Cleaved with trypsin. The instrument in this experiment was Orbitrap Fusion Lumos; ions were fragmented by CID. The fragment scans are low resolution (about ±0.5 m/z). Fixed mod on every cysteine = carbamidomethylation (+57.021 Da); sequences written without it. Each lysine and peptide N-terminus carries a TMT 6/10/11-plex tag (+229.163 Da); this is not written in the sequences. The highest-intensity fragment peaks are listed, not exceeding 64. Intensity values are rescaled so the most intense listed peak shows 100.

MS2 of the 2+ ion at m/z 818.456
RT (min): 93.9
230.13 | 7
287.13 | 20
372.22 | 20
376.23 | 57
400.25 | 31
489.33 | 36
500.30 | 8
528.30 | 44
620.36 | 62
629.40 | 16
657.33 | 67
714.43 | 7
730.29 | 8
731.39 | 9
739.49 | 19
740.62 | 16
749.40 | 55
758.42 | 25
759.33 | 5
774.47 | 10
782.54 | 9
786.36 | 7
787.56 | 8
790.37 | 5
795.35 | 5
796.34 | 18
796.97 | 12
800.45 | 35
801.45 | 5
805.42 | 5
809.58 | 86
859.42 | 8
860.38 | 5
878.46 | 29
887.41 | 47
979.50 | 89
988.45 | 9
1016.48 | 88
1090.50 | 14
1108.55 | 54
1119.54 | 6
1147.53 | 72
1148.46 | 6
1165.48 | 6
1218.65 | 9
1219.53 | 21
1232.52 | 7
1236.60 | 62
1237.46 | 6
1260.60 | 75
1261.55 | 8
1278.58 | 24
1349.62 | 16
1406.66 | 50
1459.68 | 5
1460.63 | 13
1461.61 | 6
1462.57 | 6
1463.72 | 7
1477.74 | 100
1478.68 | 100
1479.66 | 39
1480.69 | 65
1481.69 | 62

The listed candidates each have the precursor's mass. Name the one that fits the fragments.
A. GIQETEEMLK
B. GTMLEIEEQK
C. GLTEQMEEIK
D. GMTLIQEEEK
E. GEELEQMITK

The answer is A. Tally of matched b and y ions: 18 for A, 4 for B, 10 for C, 5 for D and 6 for E.

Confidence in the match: firm
Assignments:
287.13: b1
372.22: a2
376.23: y1
400.25: b2
489.33: y2
500.30: a3
528.30: b3
620.36: y3
629.40: a4
657.33: b4
731.39: y4-18
749.40: y4
758.42: b5
759.33: b5+i
809.58: parent-18^2
859.42: a6
878.46: y5
887.41: b6
979.50: y6
988.45: a7
1016.48: b7
1090.50: y7-18
1108.55: y7
1119.54: a8
1147.53: b8
1148.46: b8+i
1218.65: y8-18
1219.53: y8-17
1232.52: a9
1236.60: y8
1237.46: y8+i
1260.60: b9
1261.55: b9+i
1349.62: y9